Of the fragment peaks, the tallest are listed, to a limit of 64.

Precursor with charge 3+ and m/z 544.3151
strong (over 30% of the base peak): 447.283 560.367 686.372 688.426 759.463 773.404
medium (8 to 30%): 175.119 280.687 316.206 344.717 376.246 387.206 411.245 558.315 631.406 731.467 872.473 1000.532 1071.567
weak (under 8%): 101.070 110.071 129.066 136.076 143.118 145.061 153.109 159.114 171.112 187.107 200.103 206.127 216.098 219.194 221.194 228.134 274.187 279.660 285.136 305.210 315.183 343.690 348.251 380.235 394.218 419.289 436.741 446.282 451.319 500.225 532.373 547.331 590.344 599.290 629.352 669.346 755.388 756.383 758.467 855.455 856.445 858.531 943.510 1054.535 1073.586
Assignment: (itraq8)-AAIAGAVSGAFHVR
Match confidence: 0.99
Elemental formula: C66[13C]7H119N22[15N]O19
Monoisotopic mass: 1629.9258 Da
Error: -1.4 ppm
Share of listed intensity explained: 87%
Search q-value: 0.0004
Protein match: fructose-bisphosphate aldolase (FbaC2, Q84X64)
Protein positions: 137-150
Order not shown by the fragments: none
Fragment assignments: {"y1": 175.12, "y2": 274.19, "y3": 411.25, "y3(2+)": 206.13, "y4": 558.32, "y4(2+)": 279.66, "y5": 629.35, "y5(2+)": 315.18, "y6": 686.37, "y6(2+)": 343.69, "y7": 773.40, "y7(2+)": 387.21, "y8": 872.47, "y8(2+)": 436.74, "y9": 943.51, "y10": 1000.53, "y11": 1071.57, "b1": 376.25, "b2": 447.28, "b3": 560.37, "b4": 631.41, "b5": 688.43, "b6": 759.46, "b7": 858.53, "y3-NH3": 394.22, "y6-NH3": 669.35, "y7-H2O": 755.39, "y7-NH3": 756.38, "y8-NH3": 855.46, "y11-NH3": 1054.54, "a1": 348.25, "a2": 419.29, "a3": 532.37, "a6": 731.47, "internal AG-CO": 101.07, "internal AG": 129.07, "internal AV-CO": 143.12, "internal SG": 145.06, "internal VS-CO": 159.11, "internal AV": 171.11, "internal VS": 187.11, "internal AGA": 200.10, "internal SGA": 216.10, "internal GAV": 228.13, "internal FH": 285.14, "Imm-H": 110.07, "whole tag": 305.21}

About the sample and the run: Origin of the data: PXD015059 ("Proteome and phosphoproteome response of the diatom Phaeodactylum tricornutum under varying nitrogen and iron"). The sample derives from Phaeodactylum tricornutum. Sample details: material: cells. The digestion used trypsin. The peptides were measured on LTQ Orbitrap Velos.